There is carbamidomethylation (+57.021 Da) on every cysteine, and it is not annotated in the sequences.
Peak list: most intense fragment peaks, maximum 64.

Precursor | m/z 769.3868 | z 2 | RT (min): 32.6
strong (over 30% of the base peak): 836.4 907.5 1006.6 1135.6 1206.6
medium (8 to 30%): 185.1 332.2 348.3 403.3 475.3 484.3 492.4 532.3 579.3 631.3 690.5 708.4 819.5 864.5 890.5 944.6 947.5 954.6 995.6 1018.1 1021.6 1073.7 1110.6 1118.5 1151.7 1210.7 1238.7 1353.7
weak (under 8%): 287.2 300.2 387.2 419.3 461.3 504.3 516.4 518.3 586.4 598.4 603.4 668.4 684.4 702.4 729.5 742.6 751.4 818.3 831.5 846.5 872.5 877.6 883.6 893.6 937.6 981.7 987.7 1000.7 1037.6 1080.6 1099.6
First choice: ALFAEVAQESPGYR
ID confidence: secure
Also possible: none
Intensity explained: 61%
Cleavages seen: 9 of 13
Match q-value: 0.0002
Precursor neutral mass: 1536.759 Da
Stretches of unproven order: A1-L2, P11-R14
What each peak is:
492.4  y4
579.3  y5
708.4  y6
836.4  y7
907.5  y8
1006.6  y9
1135.6  y10
1206.6  y11
1353.7  y12
185.1  b2
332.2  b3
403.3  b4
532.3  b5
631.3  b6
702.4  b7
475.3  y4-NH3
818.3  y7-H2O
890.5  y8-NH3
1118.5  y10-NH3
668.4  y12-H2O^2
684.4  b7-H2O
504.3  a5
603.4  a6

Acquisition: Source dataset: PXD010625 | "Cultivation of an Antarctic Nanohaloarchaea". The study cultivates the Antarctic nanohaloarchaeon Candidatus Nanohaloarchaeum antarcticus and shows it depends on the haloarchaeal host Halorubrum lacusprofundi. Proteomics of an enrichment co-culture rich in the nanohaloarchaeon assessed its metabolic pathways and the very large SPEARE protein. Protein from one culture was separated by gel electrophoresis into molecular-weight slices, and each slice was analysed. Cell pellet bead-beaten in RIPA buffer; proteins separated on 3-8% Tris-acetate gel, silver-stained, sliced by size range, reduced, alkylated, trypsin-digested in gel; nanoLC-MS/MS on Orbitrap Fusion Lumos. Digestion was done with trypsin. MS/MS acquired on Orbitrap Fusion Lumos. Fragment masses are of low resolution, good to about 0.5 m/z.